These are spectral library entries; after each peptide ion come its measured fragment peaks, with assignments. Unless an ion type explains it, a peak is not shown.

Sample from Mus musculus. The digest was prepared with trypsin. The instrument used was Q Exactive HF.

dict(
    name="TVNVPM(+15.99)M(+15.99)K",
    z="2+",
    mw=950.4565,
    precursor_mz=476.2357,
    msms={70.065: (0.05, "imm(P)"), 72.081: (0.06, "imm(V)"), 84.081: (0.05, "imm(K-NH3)"), 87.055: (0.05, "imm(N)"), 129.102: (0.08, "y1-H2O"), 130.086: (0.02, "y1-NH3"), 147.112: (0.06, "y1"), 173.128: (1.00, "a2"), 201.122: (0.18, "b2"), 315.163: (0.02, "b3"), 637.302: (0.05, "y5"), 658.317: (0.03, "b6"), 751.345: (0.70, "y6")}
)
Confidence: 95%

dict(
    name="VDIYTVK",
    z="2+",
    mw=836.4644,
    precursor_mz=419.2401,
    msms={72.081: (1.00, "imm(V)"), 84.081: (0.05, "imm(K-NH3)"), 86.097: (0.68, "imm(L/I)"), 129.102: (0.08, "y1-H2O"), 130.086: (0.04, "y1-NH3"), 136.075: (0.09, "imm(Y)"), 147.113: (0.14, "y1"), 173.128: (0.07, "int TV-CO"), 187.108: (0.17, "a2"), 201.122: (0.07, "int TV"), 215.103: (0.12, "b2"), 229.118: (0.04, "int DI"), 246.179: (0.09, "y2"), 247.106: (0.03, "int YT-H2O"), 249.160: (0.08, "int IY-CO"), 265.117: (0.04, "int YT"), 277.155: (0.03, "int IY"), 328.191: (0.04, "b3"), 347.229: (0.13, "y3"), 360.191: (0.04, "int IYT-H2O"), 378.202: (0.03, "int IYT"), 510.291: (0.12, "y4"), 623.378: (0.18, "y5"), 738.405: (0.14, "y6")}
)
Confidence: 99%

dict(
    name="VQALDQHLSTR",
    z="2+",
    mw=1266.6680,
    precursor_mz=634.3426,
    msms={110.072: (0.50, "imm(H)"), 175.119: (0.28, "y1"), 200.139: (0.49, "a2"), 211.108: (0.28, "b2-NH3"), 228.135: (1.00, "b2"), 271.176: (0.13, "a3"), 299.172: (0.46, "b3"), 363.197: (0.24, "y3"), 476.279: (0.16, "y4"), 520.773: (0.29, "y9^2"), 575.799: (0.21, "y10-H2O^2"), 576.293: (0.27, "y10-NH3^2"), 613.343: (0.34, "y5"), 741.396: (0.29, "y6"), 856.424: (0.50, "y7"), 969.516: (0.29, "y8"), 1040.543: (0.96, "y9")}
)
Confidence: 99%

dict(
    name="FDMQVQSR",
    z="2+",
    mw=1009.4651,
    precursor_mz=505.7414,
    msms={72.082: (0.14, "imm(V)"), 84.045: (0.12, "imm(Q-NH3)"), 101.072: (0.14, "imm(Q)"), 104.053: (0.23, "imm(M)"), 120.081: (1.00, "imm(F)"), 175.120: (0.15, "y1"), 235.108: (0.26, "a2"), 263.103: (0.26, "b2"), 390.209: (0.14, "y3"), 489.279: (0.38, "y4"), 617.333: (0.29, "y5"), 748.376: (0.35, "y6"), 863.405: (0.29, "y7")}
)
Confidence: 99%

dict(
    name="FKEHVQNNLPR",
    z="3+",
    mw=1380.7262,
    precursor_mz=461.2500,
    msms={101.071: (0.19, "imm(Q)"), 110.071: (0.60, "imm(H)"), 120.081: (1.00, "imm(F)"), 175.119: (0.15, "y1"), 255.145: (0.11, "y2-NH3"), 272.171: (0.47, "y2"), 276.169: (0.09, "b2"), 366.176: (0.08, "int EHV"), 385.253: (0.18, "y3"), 455.575: (0.10, "precursor-NH3^3"), 489.266: (0.15, "y8^2"), 499.304: (0.19, "y4"), 542.272: (0.17, "b4"), 545.278: (0.08, "y9-NH3^2"), 553.787: (0.09, "y9^2"), 609.325: (0.09, "y10-NH3^2"), 613.342: (0.38, "y5"), 617.836: (0.29, "y10^2"), 641.337: (0.09, "b5"), 724.374: (0.17, "y6-NH3"), 741.399: (0.28, "y6"), 752.370: (0.10, "b6-NH3"), 840.467: (0.18, "y7")}
)
Confidence: 99%